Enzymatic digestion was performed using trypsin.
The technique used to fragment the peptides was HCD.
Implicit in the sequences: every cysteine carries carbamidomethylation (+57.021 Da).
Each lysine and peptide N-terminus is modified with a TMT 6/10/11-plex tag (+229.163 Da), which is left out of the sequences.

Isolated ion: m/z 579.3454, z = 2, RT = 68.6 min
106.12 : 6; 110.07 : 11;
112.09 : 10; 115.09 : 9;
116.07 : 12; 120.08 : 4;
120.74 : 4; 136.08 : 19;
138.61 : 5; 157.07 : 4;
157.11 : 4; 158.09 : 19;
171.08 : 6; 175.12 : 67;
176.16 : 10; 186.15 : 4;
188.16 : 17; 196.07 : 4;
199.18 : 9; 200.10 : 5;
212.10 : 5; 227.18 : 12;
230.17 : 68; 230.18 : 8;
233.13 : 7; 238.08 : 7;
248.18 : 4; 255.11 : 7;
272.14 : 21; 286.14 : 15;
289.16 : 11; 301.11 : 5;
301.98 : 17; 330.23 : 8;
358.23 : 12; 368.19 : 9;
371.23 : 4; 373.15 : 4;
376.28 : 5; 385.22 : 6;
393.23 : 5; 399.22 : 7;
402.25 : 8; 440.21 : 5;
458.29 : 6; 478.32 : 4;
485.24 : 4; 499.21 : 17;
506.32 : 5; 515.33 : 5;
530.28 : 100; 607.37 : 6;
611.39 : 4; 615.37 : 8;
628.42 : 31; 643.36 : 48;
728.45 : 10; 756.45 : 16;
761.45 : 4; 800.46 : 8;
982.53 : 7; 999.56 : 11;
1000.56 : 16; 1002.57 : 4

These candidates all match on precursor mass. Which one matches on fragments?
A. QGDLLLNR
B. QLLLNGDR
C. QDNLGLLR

Chosen: A (QGDLLLNR). Tally of matched b and y ions: 10 for A, 3 for B and 3 for C.

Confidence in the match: 0.99
Matched peaks: 112.09 = imm R-NH3; 157.11 = y1-H2O+; 158.09 = y1-NH3+; 175.12 = y1+; 199.18 = int(LL-CO); 227.18 = int(LL); 230.17 = cleaved tag; 272.14 = y2-NH3+; 286.14 = int(GDL); 289.16 = y2+; 330.23 = a1+; 358.23 = b1+; 385.22 = y3-NH3+; 399.22 = int(GDLL); 402.25 = y3+; 515.33 = y4+; 530.28 = b3+; 611.39 = y5-NH3+; 615.37 = a4+; 628.42 = y5+; 643.36 = b4+; 728.45 = a5+; 756.45 = b5+; 800.46 = y7+